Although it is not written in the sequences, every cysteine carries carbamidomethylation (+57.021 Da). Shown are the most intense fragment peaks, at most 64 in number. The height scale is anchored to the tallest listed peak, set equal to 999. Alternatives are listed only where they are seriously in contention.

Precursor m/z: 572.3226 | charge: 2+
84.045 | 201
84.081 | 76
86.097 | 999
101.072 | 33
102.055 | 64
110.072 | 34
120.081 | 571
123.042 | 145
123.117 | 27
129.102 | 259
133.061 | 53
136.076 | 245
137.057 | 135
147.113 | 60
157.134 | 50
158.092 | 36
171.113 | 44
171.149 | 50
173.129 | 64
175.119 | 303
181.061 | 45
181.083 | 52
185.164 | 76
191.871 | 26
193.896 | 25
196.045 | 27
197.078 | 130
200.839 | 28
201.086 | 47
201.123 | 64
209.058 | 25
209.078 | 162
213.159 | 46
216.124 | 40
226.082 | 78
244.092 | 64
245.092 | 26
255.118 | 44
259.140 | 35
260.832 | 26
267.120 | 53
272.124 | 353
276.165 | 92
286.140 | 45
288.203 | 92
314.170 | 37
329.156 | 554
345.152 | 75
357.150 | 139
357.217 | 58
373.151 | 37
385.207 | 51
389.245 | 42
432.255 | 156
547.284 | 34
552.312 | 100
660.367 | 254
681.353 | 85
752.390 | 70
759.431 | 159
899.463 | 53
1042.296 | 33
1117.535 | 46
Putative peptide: VGDLVLDGSIR (confidence 99%)
PTMs: none
Calculated monoisotopic mass: 1142.6295 Da
Precursor mass error: +1.0 ppm
Intensity explained: 38%
Cleavages seen: 7 of 10
Order not fixed by the main ion series: V1-D3, G8-S9
Labelled peaks: 175.119 is y1 | 288.203 is y2 | 432.255 is y4 | 547.284 is y5 | 660.367 is y6 | 759.431 is y7 | 272.124 is b3 | 385.207 is b4 | 158.092 is y1-NH3 | 129.102 is a2 | 286.140 is int. GDL | 86.097 is immonium L/I

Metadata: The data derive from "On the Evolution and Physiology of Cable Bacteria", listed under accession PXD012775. Source species: Candidatus Electronema. The sample was digested using trypsin. Acquisition was done on Q Exactive. Fragments with a clear isotope pattern were recalculated as singly charged ions.